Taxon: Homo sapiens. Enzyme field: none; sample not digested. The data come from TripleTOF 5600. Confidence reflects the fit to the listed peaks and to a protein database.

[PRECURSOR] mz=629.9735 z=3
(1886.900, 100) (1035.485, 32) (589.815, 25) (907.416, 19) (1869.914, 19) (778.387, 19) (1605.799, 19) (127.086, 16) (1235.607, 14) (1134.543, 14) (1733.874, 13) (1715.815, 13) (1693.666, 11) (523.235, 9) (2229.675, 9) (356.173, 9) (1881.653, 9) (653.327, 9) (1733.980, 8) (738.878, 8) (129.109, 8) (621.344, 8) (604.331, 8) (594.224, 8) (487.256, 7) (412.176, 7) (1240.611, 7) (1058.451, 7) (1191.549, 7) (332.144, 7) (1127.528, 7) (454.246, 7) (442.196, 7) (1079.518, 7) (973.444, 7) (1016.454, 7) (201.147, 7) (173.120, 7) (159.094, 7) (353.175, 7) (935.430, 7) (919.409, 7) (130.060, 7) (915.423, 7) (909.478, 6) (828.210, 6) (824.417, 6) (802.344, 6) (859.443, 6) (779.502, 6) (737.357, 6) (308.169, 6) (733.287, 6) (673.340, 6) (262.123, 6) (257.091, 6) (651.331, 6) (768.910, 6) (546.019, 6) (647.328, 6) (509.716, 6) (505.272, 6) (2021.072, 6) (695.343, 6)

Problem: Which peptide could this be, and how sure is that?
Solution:
1. GPQEQITVQEWSDRKS: 0.99

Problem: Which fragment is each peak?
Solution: y4 = 505.272 | y6 = 778.387 | y7 = 907.416 | y8 = 1035.485 | y9 = 1134.543 | y10 = 1235.607 | y12++ = 738.878 | y13 = 1605.799 | y14 = 1733.874 | b4 = 412.176 | b6 = 653.327 | y4-H2O = 487.256 | y14-H2O = 1715.815 | b7-NH3 = 737.357 | a2 = 127.086 | imm(W) = 159.094

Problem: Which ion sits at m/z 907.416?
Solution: Identity of m/z 907.416: y7 - the last 7 residues (EWSDRKS), charge 1+.

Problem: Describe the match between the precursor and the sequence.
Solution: The m/z calculates to 629.9780, so the error is -7.2 ppm.